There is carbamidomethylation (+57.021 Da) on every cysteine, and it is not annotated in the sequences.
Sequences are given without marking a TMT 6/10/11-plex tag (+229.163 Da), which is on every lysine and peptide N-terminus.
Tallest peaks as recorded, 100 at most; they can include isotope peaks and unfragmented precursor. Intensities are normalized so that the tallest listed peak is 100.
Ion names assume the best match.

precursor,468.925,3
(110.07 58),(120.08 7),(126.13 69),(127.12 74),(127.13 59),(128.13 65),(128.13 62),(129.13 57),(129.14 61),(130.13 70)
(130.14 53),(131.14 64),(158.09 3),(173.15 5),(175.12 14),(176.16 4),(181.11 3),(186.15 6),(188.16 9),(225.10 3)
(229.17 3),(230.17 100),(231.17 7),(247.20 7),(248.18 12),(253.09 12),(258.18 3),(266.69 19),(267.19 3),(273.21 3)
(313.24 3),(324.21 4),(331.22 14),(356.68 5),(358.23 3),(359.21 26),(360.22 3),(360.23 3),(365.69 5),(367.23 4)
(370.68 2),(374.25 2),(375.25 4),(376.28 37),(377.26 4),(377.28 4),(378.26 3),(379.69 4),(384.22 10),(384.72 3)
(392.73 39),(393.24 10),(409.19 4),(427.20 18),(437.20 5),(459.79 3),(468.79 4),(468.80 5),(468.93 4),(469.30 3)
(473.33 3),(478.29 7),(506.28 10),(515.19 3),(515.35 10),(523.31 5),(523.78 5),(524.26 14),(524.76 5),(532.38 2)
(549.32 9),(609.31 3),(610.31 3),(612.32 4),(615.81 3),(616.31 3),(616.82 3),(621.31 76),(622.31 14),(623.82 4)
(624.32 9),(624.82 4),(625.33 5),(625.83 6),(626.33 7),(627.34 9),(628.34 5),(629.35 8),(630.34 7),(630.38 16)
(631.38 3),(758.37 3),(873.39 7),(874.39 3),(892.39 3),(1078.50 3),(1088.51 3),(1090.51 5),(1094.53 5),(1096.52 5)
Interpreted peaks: 376.28 is y1 +K, 532.38 is y2 +R, 266.69 is y2^2, 324.21 is y3^2 +D, 392.73 is y4^2 +H, 523.78 is y6^2 +FD, 359.21 is b1 +E, 506.28 is b2 +F, 621.31 is b3 +D, 758.37 is b4 +H, 379.69 is b4^2, 873.39 is b5 +D, 437.20 is b5^2, 515.35 is y2-17, 258.18 is y2-17^2, 630.38 is y3-17, 384.22 is y4-17^2, 370.68 is b4-18^2, 331.22 is a1, 478.29 is a2, 468.93 is prec^3, 225.10 is int(DH-28), 253.09 is int(DH), 409.19 is int(HDR), 515.19 is int(FDHD), 110.07 is H immonium, 120.08 is F immonium, 230.17 is whole tag, 126.13 is reporter, 127.12 is reporter, 127.13 is reporter, 128.13 is reporter, 128.13 is reporter, 129.13 is reporter, 129.14 is reporter, 130.13 is reporter, 130.14 is reporter, 131.14 is reporter, 231.17 is whole tag M+1, 267.19 is y2^2 M+1, 360.22 is b1 M+1, 377.28 is y1 M+1, 384.72 is y4-17^2 M+1, 393.24 is y4^2 M+1, 622.31 is b3 M+1, 631.38 is y3-17 M+1, 874.39 is b5 M+1
Top candidate: EFDHDRK, very high
Modifications: only the fixed ones; Intensity explained: 81%; Cleavages seen: 6 of 6; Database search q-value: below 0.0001; Observed mass: 1403.753 Da; Order taken from the database: none

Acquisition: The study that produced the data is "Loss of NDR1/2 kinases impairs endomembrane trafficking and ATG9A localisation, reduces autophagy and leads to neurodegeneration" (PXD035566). Species: Mus musculus. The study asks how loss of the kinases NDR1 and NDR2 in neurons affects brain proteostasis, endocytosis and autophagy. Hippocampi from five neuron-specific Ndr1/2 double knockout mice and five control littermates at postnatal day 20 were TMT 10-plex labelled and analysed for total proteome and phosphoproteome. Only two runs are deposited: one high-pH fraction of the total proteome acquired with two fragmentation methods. The sample: strain: C57BL/6J background; material: hippocampus; time: postnatal day 20; extract: total proteome (phospho-enrichment flow-through), high-pH reversed-phase fraction; tmt mix: 5 control and 5 Ndr1/2 double knockout hippocampi; fraction: high-pH fraction 4. The peptides come from proteins digested with trypsin. Mass spectrometer: Orbitrap Eclipse. Fragmentation method: HCD.